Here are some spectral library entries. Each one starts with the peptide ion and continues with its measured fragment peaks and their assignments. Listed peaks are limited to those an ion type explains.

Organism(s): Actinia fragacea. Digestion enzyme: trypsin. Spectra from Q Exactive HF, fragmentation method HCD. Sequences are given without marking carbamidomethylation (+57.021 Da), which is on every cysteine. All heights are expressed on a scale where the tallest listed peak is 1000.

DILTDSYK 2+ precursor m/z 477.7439
(129.103 126) (y1-H2O),
(130.087 51) (y1-NH3),
(136.076 60) (imm Y),
(147.113 113) (y1),
(187.145 68) (LT-CO internal),
(201.124 1000) (a2),
(215.139 77) (LT internal),
(229.119 179) (b2),
(304.114 32) (TDS internal),
(310.177 77) (y2),
(397.209 101) (y3),
(417.198 32) (LTDS internal),
(512.237 71) (y4),
(613.283 211) (y5),
(726.367 377) (y6)
Match confidence: near certain, 99%